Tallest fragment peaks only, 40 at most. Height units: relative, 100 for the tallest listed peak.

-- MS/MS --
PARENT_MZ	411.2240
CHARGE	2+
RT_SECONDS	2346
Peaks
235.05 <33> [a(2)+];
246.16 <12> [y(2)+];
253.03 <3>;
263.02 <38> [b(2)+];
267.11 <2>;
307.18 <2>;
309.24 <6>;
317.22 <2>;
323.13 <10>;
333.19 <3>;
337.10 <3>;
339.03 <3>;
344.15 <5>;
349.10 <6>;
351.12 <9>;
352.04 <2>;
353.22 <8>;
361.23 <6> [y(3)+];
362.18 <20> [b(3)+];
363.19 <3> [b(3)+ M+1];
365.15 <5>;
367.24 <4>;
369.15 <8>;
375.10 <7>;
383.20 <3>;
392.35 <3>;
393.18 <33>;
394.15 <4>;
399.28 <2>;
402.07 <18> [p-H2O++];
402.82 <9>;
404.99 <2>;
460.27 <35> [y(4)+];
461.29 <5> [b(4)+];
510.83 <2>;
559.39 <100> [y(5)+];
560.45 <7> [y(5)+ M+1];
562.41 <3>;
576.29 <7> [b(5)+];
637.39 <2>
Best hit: DFVVDVK (near certain)
Mods: none
Calculated monoisotopic mass: 820.4331 Da
Error: +0.5 ppm
Explained intensity: 65%
Cleavages seen: 4 of 6
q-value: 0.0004

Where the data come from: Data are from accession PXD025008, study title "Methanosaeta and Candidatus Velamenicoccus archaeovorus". Protease: trypsin. Instrument: LTQ Orbitrap Velos; fragmentation: CID. Fragment masses are of low resolution, good to about 0.5 m/z.